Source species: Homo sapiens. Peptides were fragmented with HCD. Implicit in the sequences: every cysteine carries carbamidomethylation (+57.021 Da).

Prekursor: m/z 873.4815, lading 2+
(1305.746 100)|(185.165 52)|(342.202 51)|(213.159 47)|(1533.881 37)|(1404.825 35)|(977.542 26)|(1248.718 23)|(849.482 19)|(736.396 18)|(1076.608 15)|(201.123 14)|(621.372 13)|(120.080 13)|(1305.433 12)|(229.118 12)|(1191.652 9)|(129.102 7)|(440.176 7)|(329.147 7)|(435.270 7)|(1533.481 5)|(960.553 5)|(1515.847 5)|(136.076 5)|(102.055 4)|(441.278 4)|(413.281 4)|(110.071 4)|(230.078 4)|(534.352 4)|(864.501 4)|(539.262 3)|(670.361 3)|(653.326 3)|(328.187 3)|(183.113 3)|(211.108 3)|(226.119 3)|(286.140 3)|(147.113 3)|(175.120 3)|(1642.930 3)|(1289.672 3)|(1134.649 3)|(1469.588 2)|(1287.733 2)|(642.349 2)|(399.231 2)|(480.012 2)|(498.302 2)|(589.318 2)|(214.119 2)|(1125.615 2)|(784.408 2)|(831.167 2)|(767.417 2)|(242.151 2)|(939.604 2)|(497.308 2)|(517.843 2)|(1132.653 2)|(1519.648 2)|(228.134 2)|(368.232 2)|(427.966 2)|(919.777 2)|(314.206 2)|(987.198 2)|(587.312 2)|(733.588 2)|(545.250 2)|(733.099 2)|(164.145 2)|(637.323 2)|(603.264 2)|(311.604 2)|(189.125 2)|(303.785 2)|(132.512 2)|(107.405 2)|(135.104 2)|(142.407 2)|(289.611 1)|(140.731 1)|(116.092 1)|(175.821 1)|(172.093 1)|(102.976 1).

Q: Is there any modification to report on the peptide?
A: No, nothing to report.

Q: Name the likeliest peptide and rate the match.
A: LVEVGGDVQLDSVRIF (confidence 0.99)

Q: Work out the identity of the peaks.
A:
102.055,imm. E
120.080,imm. F
185.165,a2
201.123,VE-CO internal
211.108,VE-H2O internal
213.159,b2
214.119,VGG internal
228.134,VQ internal
229.118,VE internal
230.078,GGD internal
242.151,QL internal
286.140,EVG internal
314.206,a3
328.187,VEV internal
329.147,VGGD internal
342.202,b3
435.270,y3
587.312,y10-H2O++
621.372,y5
736.396,y6
849.482,y7
977.542,y8
1076.608,y9

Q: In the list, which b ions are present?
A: b2 and b3.